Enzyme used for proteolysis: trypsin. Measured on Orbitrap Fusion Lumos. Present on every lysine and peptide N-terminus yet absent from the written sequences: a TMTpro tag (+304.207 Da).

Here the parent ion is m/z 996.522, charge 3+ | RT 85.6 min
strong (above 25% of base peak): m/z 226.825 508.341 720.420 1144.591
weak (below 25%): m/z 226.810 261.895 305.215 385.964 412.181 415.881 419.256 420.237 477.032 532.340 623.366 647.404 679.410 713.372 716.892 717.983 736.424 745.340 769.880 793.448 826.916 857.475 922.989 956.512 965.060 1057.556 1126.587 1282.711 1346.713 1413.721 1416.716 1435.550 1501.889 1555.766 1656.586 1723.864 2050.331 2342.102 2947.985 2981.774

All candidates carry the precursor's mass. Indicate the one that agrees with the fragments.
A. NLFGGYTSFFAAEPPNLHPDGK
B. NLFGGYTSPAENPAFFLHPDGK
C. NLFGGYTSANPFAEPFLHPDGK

Chosen: B (NLFGGYTSPAENPAFFLHPDGK). Matches among the b and y ions: 13 for A, 15 for B and 13 for C.

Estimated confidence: 99%
Peak assignments:
* 720.42 = y4
* 508.34 = y2
* 1144.59 = b8
* 1057.56 = b7
* 956.51 = b6
* 532.34 = b2
* 623.37 = y3
* 679.41 = b3
* 419.26 = b1
* 713.37 = PAFFLH internal
* 412.18 = PAEN internal
* 793.45 = b5
* 1555.77 = b12
* 857.48 = y5
* 1723.86 = b14
* 716.89 = y10²⁺
* 736.42 = b4
* 305.22 = intact tag
* 420.24 = y5-H2O²⁺